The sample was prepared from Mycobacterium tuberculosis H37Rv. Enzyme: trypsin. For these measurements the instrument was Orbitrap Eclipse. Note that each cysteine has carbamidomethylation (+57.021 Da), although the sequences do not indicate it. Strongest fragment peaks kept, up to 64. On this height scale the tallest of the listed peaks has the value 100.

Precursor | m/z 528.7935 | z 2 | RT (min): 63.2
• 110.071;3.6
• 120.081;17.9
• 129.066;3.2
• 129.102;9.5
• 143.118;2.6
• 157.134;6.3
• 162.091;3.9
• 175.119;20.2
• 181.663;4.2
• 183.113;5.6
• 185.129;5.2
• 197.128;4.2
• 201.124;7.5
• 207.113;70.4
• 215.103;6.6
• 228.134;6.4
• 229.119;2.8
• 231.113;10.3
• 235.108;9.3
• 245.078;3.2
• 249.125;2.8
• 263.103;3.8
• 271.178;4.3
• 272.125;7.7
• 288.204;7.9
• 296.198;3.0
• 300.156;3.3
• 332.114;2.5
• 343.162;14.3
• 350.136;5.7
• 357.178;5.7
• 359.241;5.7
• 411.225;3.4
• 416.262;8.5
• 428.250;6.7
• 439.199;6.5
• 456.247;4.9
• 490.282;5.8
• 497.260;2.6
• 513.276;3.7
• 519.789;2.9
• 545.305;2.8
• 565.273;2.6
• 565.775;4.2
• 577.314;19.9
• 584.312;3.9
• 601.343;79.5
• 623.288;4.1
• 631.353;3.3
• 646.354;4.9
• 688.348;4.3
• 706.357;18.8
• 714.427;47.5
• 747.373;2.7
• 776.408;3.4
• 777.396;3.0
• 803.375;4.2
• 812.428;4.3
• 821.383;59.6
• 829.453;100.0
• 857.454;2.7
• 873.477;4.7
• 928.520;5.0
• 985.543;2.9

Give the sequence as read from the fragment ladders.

The 2+ precursor ion, m/z 528.7935, has neutral mass 1055.572 Da.

Series: y; read from: C-terminus; start: water plus a proton (19.018):
y1 175.119: +156.101 = R
y2 288.204: +113.085 = L/I
y3 416.262: +128.058 = Q
y5 601.343: +185.081 = a mass that would fit A + N, or G + Q
y6 714.427: +113.084 = L/I
y7 829.453: +115.026 = D
y8 928.520: +99.067 = V
y9 985.543: +57.023 = G
MH+ minus the last y ion: 71.04 = A

The b series goes from the N-terminus, and its starting value is a proton (1.007):
b(n) 129.066: +128.059 = a mass that would fit Q, or A + G
b(n) 228.134: +99.068 = V
b(n) 343.162: +115.028 = D
b(n) 456.247: +113.085 = L/I

These singly charged ions give only part of the sequence: AGVDL<gap 185.081>QLR. L = Leu or Ile.

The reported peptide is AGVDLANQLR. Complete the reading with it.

185.081: AN, 185.080 by calculation
Peptide mass: 1055.572 Da (calculated).

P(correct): 0.99
What each peak is:
- y1 +R, 175.119
- y2 +L, 288.204
- y3 +Q, 416.262
- y5 +AN, 601.343
- y6 +L, 714.427
- y7 +D, 829.453
- y8 +V, 928.520
- y9 +G, 985.543
- b2 +AG, 129.066
- b3 +V, 228.134
- b4 +D, 343.162
- b5 +L, 456.247
- y2-17, 271.178
- y4-17, 513.276
- y5-17, 584.312
- y7-17, 812.428
- a5, 428.250
- precursor-18^2, 519.789
- int. LA-28, 157.134
- int. LA, 185.129
- int. DL-28, 201.124
- int. VD, 215.103
- int. DL, 229.119
- int. GVD, 272.125
- int. DLA, 300.156
Probable second peptide in the scan: SFDESMALR [z=2] - b2 235.108, b3 350.136, y3 359.241, y4 490.282, y5 577.314, y6 706.357, y7 821.383